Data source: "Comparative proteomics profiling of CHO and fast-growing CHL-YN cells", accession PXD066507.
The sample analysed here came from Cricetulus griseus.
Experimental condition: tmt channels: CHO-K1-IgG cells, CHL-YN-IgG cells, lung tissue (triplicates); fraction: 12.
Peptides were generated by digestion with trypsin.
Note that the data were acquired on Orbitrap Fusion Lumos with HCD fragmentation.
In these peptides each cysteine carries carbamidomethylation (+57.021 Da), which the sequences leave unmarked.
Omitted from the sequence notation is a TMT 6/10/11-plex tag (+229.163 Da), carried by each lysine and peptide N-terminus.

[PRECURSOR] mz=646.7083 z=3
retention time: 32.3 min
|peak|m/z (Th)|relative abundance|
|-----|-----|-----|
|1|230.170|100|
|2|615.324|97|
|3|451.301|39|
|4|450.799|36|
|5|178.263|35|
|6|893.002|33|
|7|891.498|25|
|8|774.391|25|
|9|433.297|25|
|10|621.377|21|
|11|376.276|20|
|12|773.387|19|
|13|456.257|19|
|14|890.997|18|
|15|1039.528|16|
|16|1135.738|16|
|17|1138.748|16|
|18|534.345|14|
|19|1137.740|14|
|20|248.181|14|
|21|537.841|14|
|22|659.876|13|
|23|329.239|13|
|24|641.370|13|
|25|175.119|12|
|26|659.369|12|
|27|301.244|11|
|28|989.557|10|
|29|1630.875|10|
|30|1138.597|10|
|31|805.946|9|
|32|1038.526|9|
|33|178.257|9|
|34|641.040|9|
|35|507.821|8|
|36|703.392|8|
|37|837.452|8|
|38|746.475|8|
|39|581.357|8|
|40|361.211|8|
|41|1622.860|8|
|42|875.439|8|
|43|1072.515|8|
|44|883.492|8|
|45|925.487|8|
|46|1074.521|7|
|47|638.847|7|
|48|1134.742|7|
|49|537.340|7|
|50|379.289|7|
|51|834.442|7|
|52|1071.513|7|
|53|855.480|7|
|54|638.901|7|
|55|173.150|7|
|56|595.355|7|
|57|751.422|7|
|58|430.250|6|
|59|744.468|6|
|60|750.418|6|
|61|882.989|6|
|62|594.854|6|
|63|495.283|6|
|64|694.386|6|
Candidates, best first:
  VKVDNSSESTGK | 99%
Modified residues: only the fixed ones
Elemental formula: C74[13C]12H147N18[15N]3O28
Mass error: -0.4 ppm
Explained intensity: 38%
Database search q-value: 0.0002
Order not fixed by the main ion series: K2-D4
Assignments: cleaved tag (230.170), a1 (301.244), b1 (329.239), y1 (376.276), y2 (433.297), b4 2+ (450.799), b4 2+ M+1 (451.301), b5 2+ (507.821), y3 (534.345), b7 2+ (594.854), b7 2+ M+1 (595.355), y4 (621.377), precursor-NH3 3+ (641.040), precursor-NH3 3+ M+1 (641.370), b8 2+ (659.369), b8 2+ M+1 (659.876), y5 (750.418), y6 (837.452), y8 (1038.526)